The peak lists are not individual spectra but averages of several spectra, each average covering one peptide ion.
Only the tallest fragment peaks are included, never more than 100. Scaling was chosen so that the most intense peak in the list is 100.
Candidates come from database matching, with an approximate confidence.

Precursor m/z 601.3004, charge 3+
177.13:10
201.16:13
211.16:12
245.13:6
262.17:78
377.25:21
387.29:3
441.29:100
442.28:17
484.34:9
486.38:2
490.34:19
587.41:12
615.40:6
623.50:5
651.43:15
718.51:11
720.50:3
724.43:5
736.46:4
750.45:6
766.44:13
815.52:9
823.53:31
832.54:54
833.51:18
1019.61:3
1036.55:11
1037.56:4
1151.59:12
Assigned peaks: 262.17 [y2+]; 377.25 [y3+]; 490.34 [y4+]; 832.54 [y7+]; 1036.55 [y9+]; 1151.59 [y10+]; 441.29 [b4+]; 651.43 [b6+]; 766.44 [b7+]; 823.53 [b8+]; 245.13 [y2-NH3+]; 587.41 [y5-NH3+]; 815.52 [y7-NH3+]; 1019.61 [y9-NH3+]; 750.45 [y14-H2O++]; 623.50 [a6+]; 442.28 [b4+ isotope]; 833.51 [y7+ isotope]; 1037.56 [y9+ isotope]
Call: HFGVPLDGFDLNIDSR (almost certain, 99%)
Modifications: none
Matched intensity: 85%
Bond coverage: 8 of 15

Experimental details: Sample organism: Zea mays. Note that fragmentation was by HCD. Fragment tolerance: 0.5 m/z.